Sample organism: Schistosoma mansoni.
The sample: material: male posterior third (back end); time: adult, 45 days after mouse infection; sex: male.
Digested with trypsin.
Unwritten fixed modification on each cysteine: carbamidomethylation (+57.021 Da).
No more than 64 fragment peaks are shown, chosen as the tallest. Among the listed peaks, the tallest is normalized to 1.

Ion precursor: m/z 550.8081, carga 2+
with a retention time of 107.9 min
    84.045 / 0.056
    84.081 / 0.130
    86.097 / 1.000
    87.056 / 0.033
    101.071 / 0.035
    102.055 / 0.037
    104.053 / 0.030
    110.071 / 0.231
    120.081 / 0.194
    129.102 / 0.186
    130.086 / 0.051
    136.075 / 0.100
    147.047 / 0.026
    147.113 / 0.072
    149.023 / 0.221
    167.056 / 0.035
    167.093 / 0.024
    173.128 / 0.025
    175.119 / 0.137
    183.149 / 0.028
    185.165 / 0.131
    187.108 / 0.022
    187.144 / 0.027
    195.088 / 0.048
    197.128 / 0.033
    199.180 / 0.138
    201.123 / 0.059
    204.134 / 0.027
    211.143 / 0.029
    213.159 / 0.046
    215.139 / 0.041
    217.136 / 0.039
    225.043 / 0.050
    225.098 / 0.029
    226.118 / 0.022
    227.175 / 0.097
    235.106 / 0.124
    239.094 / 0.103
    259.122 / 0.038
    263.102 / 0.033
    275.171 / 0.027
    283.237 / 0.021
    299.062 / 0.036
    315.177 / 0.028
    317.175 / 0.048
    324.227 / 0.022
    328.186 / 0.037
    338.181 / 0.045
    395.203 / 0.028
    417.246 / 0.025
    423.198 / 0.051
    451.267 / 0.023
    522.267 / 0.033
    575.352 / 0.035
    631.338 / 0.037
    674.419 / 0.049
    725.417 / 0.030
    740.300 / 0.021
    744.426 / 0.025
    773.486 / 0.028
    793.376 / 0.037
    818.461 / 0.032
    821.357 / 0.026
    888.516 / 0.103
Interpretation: DFISHLLQK
ID confidence: 95%
Chemical formula: C51H81N13O14
Calculated monoisotopic mass: 1099.6026 Da
Error: -0.9 ppm
Matched intensity: 48%
Source protein: Putative calcium/calmodulin-dependent protein kinase (A0A3Q0KH15)
Taxon: Schistosoma mansoni
Neutral mass: 1099.602 Da
Assigned peaks:
84.045	imm Q-NH3
84.081	imm K-NH3
86.097	imm L/I
101.071	imm Q
110.071	imm H
120.081	imm F
129.102	y1-H2O
130.086	y1-NH3
147.113	y1
235.106	a2
263.102	b2
275.171	y2
338.181	int(ISH)
451.267	int(ISHL)
725.417	y6
Likely also present: IVDVVTSVLR, 2+, precursor 550.84. Ions: y1 175.119, b2 213.159, b3 328.186, y5 575.352, y6 674.419, y7 773.486, y8 888.516